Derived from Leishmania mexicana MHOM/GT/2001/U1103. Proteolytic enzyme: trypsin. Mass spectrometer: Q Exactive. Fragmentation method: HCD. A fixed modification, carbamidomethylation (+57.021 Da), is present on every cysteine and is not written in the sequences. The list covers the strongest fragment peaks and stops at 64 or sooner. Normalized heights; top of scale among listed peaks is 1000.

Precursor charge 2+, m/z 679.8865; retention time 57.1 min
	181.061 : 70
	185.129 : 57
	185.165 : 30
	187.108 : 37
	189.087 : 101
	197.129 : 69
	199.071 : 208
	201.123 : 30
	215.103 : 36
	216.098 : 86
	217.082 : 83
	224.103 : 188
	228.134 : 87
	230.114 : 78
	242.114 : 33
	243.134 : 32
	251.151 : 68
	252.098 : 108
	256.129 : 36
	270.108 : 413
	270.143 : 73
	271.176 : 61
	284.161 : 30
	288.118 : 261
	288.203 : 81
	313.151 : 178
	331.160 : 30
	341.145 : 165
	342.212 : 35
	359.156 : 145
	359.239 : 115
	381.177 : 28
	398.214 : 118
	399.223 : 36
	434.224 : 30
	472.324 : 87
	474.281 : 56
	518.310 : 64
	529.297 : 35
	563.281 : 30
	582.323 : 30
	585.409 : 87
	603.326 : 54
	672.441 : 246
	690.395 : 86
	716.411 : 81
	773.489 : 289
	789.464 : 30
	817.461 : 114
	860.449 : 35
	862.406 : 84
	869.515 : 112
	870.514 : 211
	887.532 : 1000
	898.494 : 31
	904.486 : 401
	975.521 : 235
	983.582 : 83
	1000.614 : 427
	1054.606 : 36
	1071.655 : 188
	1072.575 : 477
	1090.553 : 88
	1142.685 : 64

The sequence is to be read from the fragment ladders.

The neutral mass of the precursor (m/z 679.8865, 2+) is 1357.758 Da.

y-ion ladder, read starting at the C-terminus, from H2O plus a proton (19.018):
y2 288.203: +269.185 = a gap that may be L/I + R (this step gives no order)
y3 359.239: +71.036 = A
y4 472.324: +113.085 = L/I
y5 585.409: +113.085 = L/I
y6 672.441: +87.032 = S
y7 773.489: +101.048 = T
y8 887.532: +114.043 = N
y9 1000.614: +113.082 = L/I
y10 1071.655: +71.041 = A
y11 1142.685: +71.030 = A
Remaining mass between the last y ion and MH+: 216.08 = a gap that may be D + T, or E + S (this step gives no order)

b series, N-terminal end first, starting from the mass of a proton (1.007):
b2 217.082: +216.075 = a gap that may be D + T, or E + S (this step gives no order)
b3 288.118: +71.036 = A
b4 359.156: +71.038 = A

Partial sequence: (216.075 Da)AALNTSLLA(269.185 Da). L = Leu or Ile.

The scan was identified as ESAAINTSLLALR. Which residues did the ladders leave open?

216.075 = ES (calculated 216.075)
269.185 = LR (calculated 269.185)
Total: 1357.757 Da calculated, 1357.758 Da from the precursor.

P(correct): 99%
Ion assignments:
288.203	y2 +LR
359.239	y3 +A
472.324	y4 +L
585.409	y5 +L
672.441	y6 +S
773.489	y7 +T
887.532	y8 +N
1000.614	y9 +I
1071.655	y10 +A
1142.685	y11 +A
217.082	b2 +ES
288.118	b3 +A
359.156	b4 +A
271.176	y2-NH3
342.212	y3-NH3
869.515	y8-H2O
983.582	y9-NH3
199.071	b2-H2O
270.108	b3-H2O
341.145	b4-H2O
189.087	a2
331.160	a4
185.129	int(AI)
201.123	int(SL)
216.098	int(NT)
228.134	int(IN)
230.114	int(SAA)
Probable second peptide in the scan: STVPASTLEIWR [z=2] - y3 474.281, y4 603.326, y5 716.411, y6 817.461, y7 904.486, y8 975.521, y9 1072.575